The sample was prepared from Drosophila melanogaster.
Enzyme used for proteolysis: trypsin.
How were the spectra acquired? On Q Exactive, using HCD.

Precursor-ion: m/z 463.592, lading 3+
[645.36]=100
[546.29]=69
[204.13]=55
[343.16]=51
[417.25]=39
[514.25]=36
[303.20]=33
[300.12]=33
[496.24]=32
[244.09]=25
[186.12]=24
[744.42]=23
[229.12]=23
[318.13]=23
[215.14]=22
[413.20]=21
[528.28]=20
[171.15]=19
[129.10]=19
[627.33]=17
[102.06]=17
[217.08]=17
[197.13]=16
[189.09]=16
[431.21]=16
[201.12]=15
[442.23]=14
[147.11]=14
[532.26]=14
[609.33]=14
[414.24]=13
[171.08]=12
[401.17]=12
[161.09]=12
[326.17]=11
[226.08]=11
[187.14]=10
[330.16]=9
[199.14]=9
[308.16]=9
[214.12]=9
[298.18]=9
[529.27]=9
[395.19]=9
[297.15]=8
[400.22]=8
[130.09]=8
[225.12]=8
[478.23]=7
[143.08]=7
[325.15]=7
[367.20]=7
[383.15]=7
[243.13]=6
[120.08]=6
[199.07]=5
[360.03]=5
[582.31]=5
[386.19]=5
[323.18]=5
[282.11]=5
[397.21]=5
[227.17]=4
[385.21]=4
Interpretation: TSELTLVVENVGK, probability 99%
Backbone bonds with an ion: 10 of 12 | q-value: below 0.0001 | Source protein: DNA-binding protein modulo (mod, P13469) | Species: Drosophila melanogaster
Peaks accounted for: y_1+ 147.11, y_2+ 204.13, y_3+ 303.20, y_4+ 417.25, y_5+ 546.29, y_6++ 323.18, b_2+ 189.09, b_3+ 318.13, b_4+ 431.21, b_5+ 532.26, y_1-H2O+ 129.10, y_1-NH3+ 130.09, y_2-H2O+ 186.12, y_4-NH3+ 400.22, y_5-H2O+ 528.28, b_2-H2O+ 171.08, b_3-H2O+ 300.12, b_4-H2O+ 413.20, b_5-H2O+ 514.25, b_6-H2O+ 627.33, a_2+ 161.09, VV-CO internal 171.15, LT-CO internal 187.14, LT-H2O internal 197.13, SE-H2O internal 199.07, VV internal 199.14, VE-CO internal 201.12, NV internal 214.12, LT internal 215.14, SE internal 217.08, EL-H2O internal 225.12, EN-H2O internal 226.08, VE internal 229.12, EL internal 243.13, EN internal 244.09, VEN-H2O internal 325.15, SEL internal 330.16, VEN internal 343.16, VVEN internal 442.23, imm E 102.06